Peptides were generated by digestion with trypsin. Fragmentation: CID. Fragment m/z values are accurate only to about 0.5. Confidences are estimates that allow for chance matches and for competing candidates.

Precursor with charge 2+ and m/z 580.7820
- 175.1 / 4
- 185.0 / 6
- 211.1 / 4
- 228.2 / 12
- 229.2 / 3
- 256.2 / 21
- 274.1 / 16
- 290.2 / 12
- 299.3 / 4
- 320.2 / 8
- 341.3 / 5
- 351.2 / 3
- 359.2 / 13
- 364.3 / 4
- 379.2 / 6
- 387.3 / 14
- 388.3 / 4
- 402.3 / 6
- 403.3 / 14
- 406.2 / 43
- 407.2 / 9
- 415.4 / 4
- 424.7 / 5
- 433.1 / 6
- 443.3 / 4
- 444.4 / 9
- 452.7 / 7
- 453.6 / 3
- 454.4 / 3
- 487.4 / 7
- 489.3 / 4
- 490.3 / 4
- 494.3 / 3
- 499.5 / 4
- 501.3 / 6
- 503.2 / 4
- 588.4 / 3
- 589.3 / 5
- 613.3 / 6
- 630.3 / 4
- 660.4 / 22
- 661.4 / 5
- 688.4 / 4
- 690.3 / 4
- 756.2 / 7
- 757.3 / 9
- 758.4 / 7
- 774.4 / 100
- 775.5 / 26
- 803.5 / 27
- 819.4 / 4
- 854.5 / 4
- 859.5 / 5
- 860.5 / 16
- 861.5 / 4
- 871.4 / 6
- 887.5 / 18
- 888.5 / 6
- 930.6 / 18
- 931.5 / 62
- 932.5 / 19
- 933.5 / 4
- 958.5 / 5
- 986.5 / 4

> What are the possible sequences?
DSAINEQIDR [0.99]

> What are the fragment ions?
m/z 185.0: b2-H2O+
m/z 256.2: b3-H2O+
m/z 274.1: b3+
m/z 290.2: y2+
m/z 359.2: a4+
m/z 387.3: b4+
m/z 388.3: b4+ 13C
m/z 403.3: y3+
m/z 444.4: y7++
m/z 501.3: b5+
m/z 613.3: b6-NH3+
m/z 630.3: b6+
m/z 660.4: y5+
m/z 661.4: y5+ 13C
m/z 757.3: y6-NH3+
m/z 758.4: b7+
m/z 774.4: y6+
m/z 775.5: y6+ 13C
m/z 854.5: b8-NH3+
m/z 871.4: b8+
m/z 887.5: y7+
m/z 888.5: y7+ 13C
m/z 986.5: b9+